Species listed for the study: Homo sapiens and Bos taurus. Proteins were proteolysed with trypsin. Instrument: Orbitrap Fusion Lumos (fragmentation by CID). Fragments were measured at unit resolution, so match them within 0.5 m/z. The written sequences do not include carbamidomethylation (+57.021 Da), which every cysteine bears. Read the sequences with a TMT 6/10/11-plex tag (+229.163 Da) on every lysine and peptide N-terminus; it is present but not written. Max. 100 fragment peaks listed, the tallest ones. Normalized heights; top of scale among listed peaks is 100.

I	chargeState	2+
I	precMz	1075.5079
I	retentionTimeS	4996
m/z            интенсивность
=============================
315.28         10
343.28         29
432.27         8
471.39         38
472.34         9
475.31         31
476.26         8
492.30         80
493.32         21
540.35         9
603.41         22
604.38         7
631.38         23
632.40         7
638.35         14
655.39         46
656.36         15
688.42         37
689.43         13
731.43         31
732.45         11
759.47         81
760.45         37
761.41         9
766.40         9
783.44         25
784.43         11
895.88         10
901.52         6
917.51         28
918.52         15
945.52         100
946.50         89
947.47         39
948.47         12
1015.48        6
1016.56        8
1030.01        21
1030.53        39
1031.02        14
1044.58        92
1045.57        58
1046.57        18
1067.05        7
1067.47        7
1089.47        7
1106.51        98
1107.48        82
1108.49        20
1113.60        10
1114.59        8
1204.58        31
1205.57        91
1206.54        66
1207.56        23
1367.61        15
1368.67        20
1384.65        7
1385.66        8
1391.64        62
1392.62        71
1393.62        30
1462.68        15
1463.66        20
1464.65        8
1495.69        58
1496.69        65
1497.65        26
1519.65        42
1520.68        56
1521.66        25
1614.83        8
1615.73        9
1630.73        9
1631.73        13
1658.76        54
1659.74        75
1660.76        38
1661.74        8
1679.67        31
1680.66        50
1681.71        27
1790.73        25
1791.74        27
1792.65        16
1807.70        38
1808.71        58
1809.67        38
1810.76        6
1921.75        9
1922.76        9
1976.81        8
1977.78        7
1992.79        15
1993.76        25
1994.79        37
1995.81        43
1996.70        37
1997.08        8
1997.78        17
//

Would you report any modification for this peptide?
No.

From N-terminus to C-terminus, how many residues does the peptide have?
Residue count: 15.

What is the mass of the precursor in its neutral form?
Using (m/z − 1.00728) × 2, the mass is 2149.001 Da.

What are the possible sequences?
IQCGAWVCYQYPGYR
ID confidence: 0.99

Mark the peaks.
- 945.52: b6
- 1106.51: y8
- 1044.58: b7
- 1205.57: y9
- 946.50: y7
- 1107.48: y8 M+1
- 759.47: b5
- 492.30: y4
- 1206.54: y9 M+1
- 1496.69: b10 M+1
- 1391.64: y10
- 1045.57: b7 M+1
- 1495.69: b10
- 1658.76: b11
- 655.39: y5
- 1519.65: y12
- 947.47: y7 M+1
- 1807.70: y14
- 471.39: b2
- 688.42: b4
- 760.45: b5 M+1
- 1204.58: b8
- 731.43: a5
- 1679.67: y13
- 343.28: b1
- 917.51: a6
- 1791.74: y14-NH3 M+1
- 783.44: y6
- 1790.73: y14-NH3
- 631.38: b3
- 603.41: a3
- 493.32: y4 M+1
- 656.36: y5 M+1
- 1367.61: b9
- 1462.68: y11
- 638.35: y5-NH3
- 689.43: b4 M+1
- 784.43: y6 M+1
- 315.28: a1
- 472.34: b2 M+1
- 766.40: y6-NH3
- 1016.56: a7
- 632.40: b3 M+1
- 1089.47: y8-NH3